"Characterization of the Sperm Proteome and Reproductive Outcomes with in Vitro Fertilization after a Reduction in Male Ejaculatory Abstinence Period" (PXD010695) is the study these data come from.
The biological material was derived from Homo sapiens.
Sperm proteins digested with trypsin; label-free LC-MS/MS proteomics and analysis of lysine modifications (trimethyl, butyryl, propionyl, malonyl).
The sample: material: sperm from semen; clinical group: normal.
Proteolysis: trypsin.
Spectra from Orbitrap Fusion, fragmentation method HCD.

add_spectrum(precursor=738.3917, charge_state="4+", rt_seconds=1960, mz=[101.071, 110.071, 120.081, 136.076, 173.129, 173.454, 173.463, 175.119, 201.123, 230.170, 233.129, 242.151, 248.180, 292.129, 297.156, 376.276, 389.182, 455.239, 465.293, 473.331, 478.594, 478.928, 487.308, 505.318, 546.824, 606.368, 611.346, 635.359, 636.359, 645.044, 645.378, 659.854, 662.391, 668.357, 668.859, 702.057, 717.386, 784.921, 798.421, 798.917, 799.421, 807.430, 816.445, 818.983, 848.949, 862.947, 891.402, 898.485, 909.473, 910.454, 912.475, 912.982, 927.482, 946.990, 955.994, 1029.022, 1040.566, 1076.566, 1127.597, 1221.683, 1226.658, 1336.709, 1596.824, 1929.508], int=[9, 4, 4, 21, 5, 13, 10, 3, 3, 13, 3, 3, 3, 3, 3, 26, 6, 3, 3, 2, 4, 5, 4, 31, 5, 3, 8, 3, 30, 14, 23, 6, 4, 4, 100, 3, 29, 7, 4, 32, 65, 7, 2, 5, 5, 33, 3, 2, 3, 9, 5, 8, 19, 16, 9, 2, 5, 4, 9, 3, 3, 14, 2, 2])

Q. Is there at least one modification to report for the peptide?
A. Yes. What should be reported: a TMT 6/10/11-plex tag on the N-terminus and a TMT 6/10/11-plex tag on K20.

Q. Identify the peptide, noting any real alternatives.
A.
1. [+229.1629]-RFPSIVYEDPYQVSLQYMEK[+229.1629] 0.99

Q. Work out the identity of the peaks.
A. imm. Q at 101.071 | imm. F at 120.081 | imm. Y at 136.076 | int. SI-CO at 173.129 | int. SI at 201.123 | whole tag at 230.170 | int. LQ at 242.151 | int. YQ at 292.129 | y1 at 376.276 | int. PYQ at 389.182 | y5-H2O(2+) at 455.239 | b6(2+) at 465.293 | y2-H2O at 487.308 | y2 at 505.318 | b7(2+) at 546.824 | b8(2+) at 611.346 | y3 at 636.359 | b9-H2O(2+) at 659.854 | b9(2+) at 668.859 | b10(2+) at 717.386 | b11(2+) at 798.917 | y4 at 799.421 | b12(2+) at 862.947 | y5-H2O at 909.473 | y5-NH3 at 910.454 | b13(2+) at 912.475 | b13(2+) isotope at 912.982 | y5 at 927.482 | b14-H2O(2+) at 946.990 | b14(2+) at 955.994 | y6 at 1040.566 | b16(2+) at 1076.566 | y7 at 1127.597 | b8 at 1221.683 | y8 at 1226.658 | b9 at 1336.709 | b11 at 1596.824

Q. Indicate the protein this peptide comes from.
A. Testis-specific expressed protein 55 (TEX55, Q96M34), residues 487 to 506.

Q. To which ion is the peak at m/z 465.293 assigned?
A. Ion b6(2+) is the peak at m/z 465.293: the first 6 residues (RFPSIV), charge 2+.